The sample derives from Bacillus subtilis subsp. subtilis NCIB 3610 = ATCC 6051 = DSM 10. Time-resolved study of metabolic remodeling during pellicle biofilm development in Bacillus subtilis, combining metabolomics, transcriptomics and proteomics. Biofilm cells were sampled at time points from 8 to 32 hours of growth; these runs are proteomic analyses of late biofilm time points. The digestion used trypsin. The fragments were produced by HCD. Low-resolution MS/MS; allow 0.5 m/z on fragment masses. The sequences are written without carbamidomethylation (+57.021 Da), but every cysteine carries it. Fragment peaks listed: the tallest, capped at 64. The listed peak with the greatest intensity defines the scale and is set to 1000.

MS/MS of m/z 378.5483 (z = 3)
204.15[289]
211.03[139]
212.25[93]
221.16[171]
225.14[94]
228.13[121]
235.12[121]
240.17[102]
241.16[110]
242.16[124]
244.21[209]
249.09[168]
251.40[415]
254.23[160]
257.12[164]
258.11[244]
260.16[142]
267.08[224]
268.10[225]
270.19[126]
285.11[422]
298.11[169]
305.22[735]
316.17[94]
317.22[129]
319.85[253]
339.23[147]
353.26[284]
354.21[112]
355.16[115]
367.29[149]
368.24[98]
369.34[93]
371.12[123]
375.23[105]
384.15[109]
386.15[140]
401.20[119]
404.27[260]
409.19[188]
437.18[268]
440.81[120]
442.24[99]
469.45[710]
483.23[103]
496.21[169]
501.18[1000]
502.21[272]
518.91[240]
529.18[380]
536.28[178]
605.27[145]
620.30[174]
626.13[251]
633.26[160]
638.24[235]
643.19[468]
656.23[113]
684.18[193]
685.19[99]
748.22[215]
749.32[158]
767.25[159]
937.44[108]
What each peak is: 204.15 y2 +GK, 305.22 y3 +T, 404.27 y4 +V, 501.18 y5 +P, 251.40 y5^2+, 319.85 y6^2+ +H, 384.15 y7^2+ +E, 440.81 y8^2+ +L, 937.44 y9 +G, 469.45 y9^2+, 518.91 y10^2+ +V, 254.23 b3 +PVG, 367.29 b4 +L, 496.21 b5 +E, 633.26 b6 +H, 317.22 b6^2+, 339.23 a4, 502.21 y5 isotope
Potential peptides:
1) PVGLEHPVTGK (99%)
Mods: none; Molecular formula: C51H84N14O15; Monoisotopic mass: 1132.6241 Da; Mass error: -0.9 ppm; Bonds covered: 9 of 10; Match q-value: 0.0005; Protein match: Methylenetetrahydrofolate--tRNA-(uracil-5-)-methyltransferase TrmFO (trmFO, P39815); Protein positions: 247-257; Protein's organism: Bacillus subtilis; Measured neutral mass: 1132.623 Da